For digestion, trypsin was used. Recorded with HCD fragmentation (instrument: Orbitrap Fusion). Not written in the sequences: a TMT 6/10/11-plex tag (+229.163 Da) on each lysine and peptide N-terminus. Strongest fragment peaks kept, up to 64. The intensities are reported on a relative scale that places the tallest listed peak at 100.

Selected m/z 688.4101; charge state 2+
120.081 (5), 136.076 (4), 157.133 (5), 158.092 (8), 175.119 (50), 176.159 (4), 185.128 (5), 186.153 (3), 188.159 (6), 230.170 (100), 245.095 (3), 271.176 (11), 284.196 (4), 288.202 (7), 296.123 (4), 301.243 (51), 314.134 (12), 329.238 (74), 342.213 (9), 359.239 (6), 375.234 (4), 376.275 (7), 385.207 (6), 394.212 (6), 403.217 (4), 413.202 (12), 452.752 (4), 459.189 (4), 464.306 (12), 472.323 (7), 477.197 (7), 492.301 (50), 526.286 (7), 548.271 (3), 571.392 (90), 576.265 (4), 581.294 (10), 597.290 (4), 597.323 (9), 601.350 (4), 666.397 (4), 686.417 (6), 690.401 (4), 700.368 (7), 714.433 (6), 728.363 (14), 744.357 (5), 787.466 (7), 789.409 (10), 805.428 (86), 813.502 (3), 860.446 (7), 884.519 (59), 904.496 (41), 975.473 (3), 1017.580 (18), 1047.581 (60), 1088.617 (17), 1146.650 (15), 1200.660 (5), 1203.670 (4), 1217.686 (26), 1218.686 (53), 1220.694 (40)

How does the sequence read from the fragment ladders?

Precursor m/z 688.4101 at 2+ works out to 1374.806 Da neutral mass.

y ions, from the C-terminus, starting at water plus a proton (19.018):
y1 175.119: +156.101 = R
y2 288.202: +113.083 = L/I
y3 359.239: +71.037 = A
y4 472.323: +113.084 = L/I
y5 571.392: +99.069 = V
y6 686.417: +115.025 = D
y7 787.466: +101.049 = T
y8 884.519: +97.053 = P
y9 1047.581: +163.062 = Y
Spacing between the final y ion and MH+: 328.23 = V with the terminal +229.16

Here is the b series, read from the N-terminus and starting from a proton (1.007):
b1 329.238: +328.231 = V with the terminal +229.16
b2 492.301: +163.063 = Y
b4 690.401: +198.100 = a gap consistent with P + T
b5 805.428: +115.027 = D
b6 904.496: +99.068 = V
b7 1017.580: +113.084 = L/I
b8 1088.617: +71.037 = A
Delta (MH+ - H2O - last b): 269.19 = a gap consistent with L/I + R

VYPTDVLAIR is the matched peptide, and its calculated mass is 1374.807 Da. Caveat: nothing in these steps tells L from I.

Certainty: firm, 99%
Annotated peaks: 136.08 is Imm-Y, 157.13 is int. LA-CO, 158.09 is y1-NH3+, 175.12 is y1+, 185.13 is int. LA, 230.17 is tag ion, 271.18 is y2-NH3+, 284.20 is int. VLA, 288.20 is y2+, 296.12 is int. PTD-H2O, 301.24 is a1+, 314.13 is int. PTD, 329.24 is b1+, 342.21 is y3-NH3+, 359.24 is y3+, 413.20 is int. PTDV, 464.31 is a2+, 472.32 is y4+, 477.20 is int. YPTD, 492.30 is b2+, 526.29 is int. PTDVL, 571.39 is y5+, 597.32 is int. PTDVLA, 686.42 is y6+, 690.40 is b4+, 787.47 is y7+, 805.43 is b5+, 884.52 is y8+, 904.50 is b6+, 1017.58 is b7+, 1047.58 is y9+, 1088.62 is b8+